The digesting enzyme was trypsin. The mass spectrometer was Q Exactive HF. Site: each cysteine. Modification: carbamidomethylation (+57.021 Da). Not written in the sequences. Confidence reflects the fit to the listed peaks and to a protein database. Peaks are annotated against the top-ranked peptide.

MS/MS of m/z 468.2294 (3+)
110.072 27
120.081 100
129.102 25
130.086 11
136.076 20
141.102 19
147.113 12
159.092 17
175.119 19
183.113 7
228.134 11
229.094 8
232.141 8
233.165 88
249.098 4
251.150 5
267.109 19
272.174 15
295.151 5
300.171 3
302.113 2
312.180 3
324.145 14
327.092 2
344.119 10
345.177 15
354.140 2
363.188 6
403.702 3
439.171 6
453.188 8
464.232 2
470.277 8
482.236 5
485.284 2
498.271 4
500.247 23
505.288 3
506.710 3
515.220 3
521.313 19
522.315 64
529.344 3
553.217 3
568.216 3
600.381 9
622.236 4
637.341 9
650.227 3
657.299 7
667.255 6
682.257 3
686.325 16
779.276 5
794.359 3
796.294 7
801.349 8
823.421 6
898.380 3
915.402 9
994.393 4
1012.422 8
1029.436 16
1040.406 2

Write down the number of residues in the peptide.
It has 11 residues.

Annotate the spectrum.
147.113 y1
363.188 y3
500.247 y4
686.325 y5
801.349 y6
915.402 y7
1029.436 y8
515.220 y8 2+
129.102 y1-H2O
130.086 y1-NH3
345.177 y3-H2O
482.236 y4-H2O
898.380 y7-NH3
1012.422 y8-NH3
506.710 y8-NH3 2+
470.277 b4-H2O
233.165 a2
228.134 int(IN)
229.094 int(NN)
249.098 int(HE-H2O)
267.109 int(HE)
302.113 int(DW)
324.145 int(WH)
344.119 int(NND)
354.140 int(HES)
439.171 int(DWH)
453.188 int(WHE)
553.217 int(NDWH)
568.216 int(DWHE)
110.072 imm. H
120.081 imm. F
159.092 imm. W

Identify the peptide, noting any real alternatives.
IFINNDWHESK
Estimated confidence: 99%

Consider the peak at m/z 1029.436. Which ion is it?
The signal at m/z 1029.436 is annotated y8: the last 8 residues (NNDWHESK), charge 1+.

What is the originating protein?
Retinaldehyde dehydrogenase 3 (Aldh1a3, Q9JHW9), residues 34 to 44.

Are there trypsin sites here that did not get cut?
No missed sites.

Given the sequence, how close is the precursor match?
The error is -1.0 ppm, given a calculated m/z of 468.2298.